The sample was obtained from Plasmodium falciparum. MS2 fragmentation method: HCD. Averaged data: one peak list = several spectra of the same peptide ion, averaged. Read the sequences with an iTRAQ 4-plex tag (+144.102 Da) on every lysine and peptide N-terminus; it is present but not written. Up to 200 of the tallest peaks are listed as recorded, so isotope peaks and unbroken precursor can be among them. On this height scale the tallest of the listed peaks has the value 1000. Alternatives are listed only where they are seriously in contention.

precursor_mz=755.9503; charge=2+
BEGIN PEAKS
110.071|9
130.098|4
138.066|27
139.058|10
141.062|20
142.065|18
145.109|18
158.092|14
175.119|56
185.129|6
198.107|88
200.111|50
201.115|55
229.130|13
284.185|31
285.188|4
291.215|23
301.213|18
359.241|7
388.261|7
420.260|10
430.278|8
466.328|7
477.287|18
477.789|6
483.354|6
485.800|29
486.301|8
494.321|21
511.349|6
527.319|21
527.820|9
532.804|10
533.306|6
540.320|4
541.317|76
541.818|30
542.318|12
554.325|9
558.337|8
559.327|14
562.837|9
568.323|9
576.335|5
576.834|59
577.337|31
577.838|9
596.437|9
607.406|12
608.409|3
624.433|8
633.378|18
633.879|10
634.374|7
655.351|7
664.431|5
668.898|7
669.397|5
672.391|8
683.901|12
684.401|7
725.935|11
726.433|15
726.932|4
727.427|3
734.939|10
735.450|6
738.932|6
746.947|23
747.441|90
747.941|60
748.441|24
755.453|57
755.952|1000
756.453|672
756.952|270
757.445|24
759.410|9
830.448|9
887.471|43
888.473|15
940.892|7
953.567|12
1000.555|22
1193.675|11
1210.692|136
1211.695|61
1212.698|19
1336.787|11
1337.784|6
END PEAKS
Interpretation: RPLLGASNQALAR
P(correct): 0.99
Mods: only the fixed ones
Chemical formula: C62[13C]3H115N22[15N]O18
Explained intensity: 83%
Order not fixed by the main ion series: P2-L3, S7-N8
Peak labels: 755.952 = prec²⁺, 756.453 = prec²⁺ M+1, 756.952 = prec²⁺ M+2, 1210.692 = y12, 747.441 = prec-NH3²⁺, 541.317 = b9²⁺, 1211.695 = y12 M+1, 747.941 = prec-NH3²⁺ M+1, 576.834 = b10²⁺, 175.119 = y1, 887.471 = y9, 577.337 = b10²⁺ M+1, 541.818 = b9²⁺ M+1, 757.445 = prec²⁺ M+3, 748.441 = prec-NH3²⁺ M+2, 746.947 = prec-H2O²⁺, 1000.555 = y10, 494.321 = b3-NH3, 1212.698 = y12 M+2, 301.213 = b1, 477.287 = b8²⁺, 633.378 = b11²⁺, 145.109 = cleaved tag, 888.473 = y9 M+1, 158.092 = y1-NH3, 229.130 = y2-NH3, 953.567 = b8, 542.318 = b9²⁺ M+2, 607.406 = b4-NH3, 1193.675 = y12-NH3, 1336.787 = b12, 633.879 = b11²⁺ M+1, 532.804 = b9-NH3²⁺, 577.838 = b10²⁺ M+2, 568.323 = b10-NH3²⁺, 759.410 = y7, 830.448 = y8, 596.437 = a4, 624.433 = b4, 558.337 = y5, 430.278 = y4, 655.351 = y6-NH3, 634.374 = b11²⁺ M+2, 668.898 = b12²⁺, 359.241 = y3, 1337.784 = b12 M+1, 533.306 = b9-NH3²⁺ M+1, 185.129 = AL internal, 477.789 = b8²⁺ M+1, 483.354 = a3, 511.349 = b3, 664.431 = b5-NH3, 669.397 = b12²⁺ M+1, 608.409 = b4-NH3 M+1